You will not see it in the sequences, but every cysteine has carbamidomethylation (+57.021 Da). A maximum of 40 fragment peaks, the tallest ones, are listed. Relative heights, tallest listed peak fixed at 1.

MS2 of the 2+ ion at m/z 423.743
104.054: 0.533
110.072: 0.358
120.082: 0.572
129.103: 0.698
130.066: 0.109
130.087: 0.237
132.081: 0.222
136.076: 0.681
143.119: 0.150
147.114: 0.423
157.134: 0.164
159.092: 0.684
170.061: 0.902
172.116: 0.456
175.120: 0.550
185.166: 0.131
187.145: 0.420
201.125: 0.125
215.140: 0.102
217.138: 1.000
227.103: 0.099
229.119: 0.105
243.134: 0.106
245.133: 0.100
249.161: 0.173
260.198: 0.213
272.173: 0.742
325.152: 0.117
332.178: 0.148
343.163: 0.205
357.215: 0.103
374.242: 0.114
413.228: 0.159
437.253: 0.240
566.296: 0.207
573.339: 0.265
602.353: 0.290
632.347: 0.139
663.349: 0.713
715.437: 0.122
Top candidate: MIEVNIK, 99%
PTMs: none | Molecular formula: C37H67N9O11S | Share of listed intensity explained: 32% | Bonds covered: 5 of 6 | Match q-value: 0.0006 | Organism: Candida albicans | Observed mass: 845.471 Da | Order not fixed by the main ion series: E3-V4
Peak annotations: 104.054 imm(M), 129.103 y1-H2O, 130.087 y1-NH3, 147.114 y1, 217.138 a2, 245.133 b2, 260.198 y2, 325.152 int(EVN-H2O), 343.163 int(EVN), 357.215 y3-NH3, 374.242 y3, 602.353 y5, 715.437 y6

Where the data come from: Sample: Candida albicans. Digested with trypsin. Spectra from LTQ Orbitrap Elite, fragmentation method HCD.